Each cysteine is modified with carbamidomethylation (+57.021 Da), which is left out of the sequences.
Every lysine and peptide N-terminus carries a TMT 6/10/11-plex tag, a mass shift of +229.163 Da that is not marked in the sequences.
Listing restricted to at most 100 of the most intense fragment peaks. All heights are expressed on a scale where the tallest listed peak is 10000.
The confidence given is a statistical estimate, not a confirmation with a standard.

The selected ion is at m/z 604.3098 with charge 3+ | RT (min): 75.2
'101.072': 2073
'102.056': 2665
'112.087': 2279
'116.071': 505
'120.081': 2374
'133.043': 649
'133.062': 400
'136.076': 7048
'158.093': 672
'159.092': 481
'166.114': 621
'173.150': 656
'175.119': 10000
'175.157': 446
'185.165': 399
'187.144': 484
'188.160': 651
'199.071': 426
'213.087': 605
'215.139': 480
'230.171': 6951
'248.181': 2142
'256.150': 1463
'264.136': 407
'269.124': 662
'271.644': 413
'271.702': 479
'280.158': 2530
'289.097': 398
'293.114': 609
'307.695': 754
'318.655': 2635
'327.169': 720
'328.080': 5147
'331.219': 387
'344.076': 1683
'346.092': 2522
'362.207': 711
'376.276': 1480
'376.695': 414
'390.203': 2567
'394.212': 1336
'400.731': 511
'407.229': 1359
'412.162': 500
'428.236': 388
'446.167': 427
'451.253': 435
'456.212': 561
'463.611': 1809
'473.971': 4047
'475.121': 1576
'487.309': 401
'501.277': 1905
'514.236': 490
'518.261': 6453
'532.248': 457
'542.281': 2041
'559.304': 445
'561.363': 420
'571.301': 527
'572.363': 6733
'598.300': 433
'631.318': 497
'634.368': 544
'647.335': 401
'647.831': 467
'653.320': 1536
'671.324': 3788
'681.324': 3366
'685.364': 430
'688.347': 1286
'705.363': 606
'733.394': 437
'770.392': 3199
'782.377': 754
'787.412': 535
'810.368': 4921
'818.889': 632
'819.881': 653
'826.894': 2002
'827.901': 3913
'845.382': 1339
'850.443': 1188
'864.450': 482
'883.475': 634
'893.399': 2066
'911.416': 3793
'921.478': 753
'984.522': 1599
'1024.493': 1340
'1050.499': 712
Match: CQYETLVENNRR (high, 99%)
Molecular formula: C72[13C]4H124N23[15N]O25S
Theoretical neutral mass: 1809.8995 Da
Precursor mass error: +4.5 ppm
Explained intensity: 58%
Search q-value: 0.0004
Stretches of unproven order: none
Marked peaks:
101.072: imm Q
102.056: imm E
112.087: imm R-NH3
133.043: imm C(cam)
136.076: imm Y
158.093: y1-NH3
166.114: y2++
175.119: y1
187.144: TL-CO internal
215.139: TL internal
230.171: tag ion
271.644: y4-NH3++
280.158: y4++
293.114: YE internal
331.219: y2
362.207: a1
390.203: b1
394.212: y6++
428.236: y3-NH3
501.277: y8++
514.236: ENNR internal
518.261: b2
542.281: y4-NH3
559.304: y4
598.300: precursor-H2O+++
647.335: y10++
647.831: y10++ isotope
653.320: a3
671.324: y5-NH3
681.324: b3
688.347: y5
770.392: y6-NH3
782.377: a4
787.412: y6
810.368: b4
818.889: b11++
883.475: y7-NH3
893.399: b5-H2O
911.416: b5
984.522: y8-NH3
1024.493: b6

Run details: The specimen is from Mus musculus. Proteins were proteolysed with trypsin. Analysis was carried out on Q Exactive HF.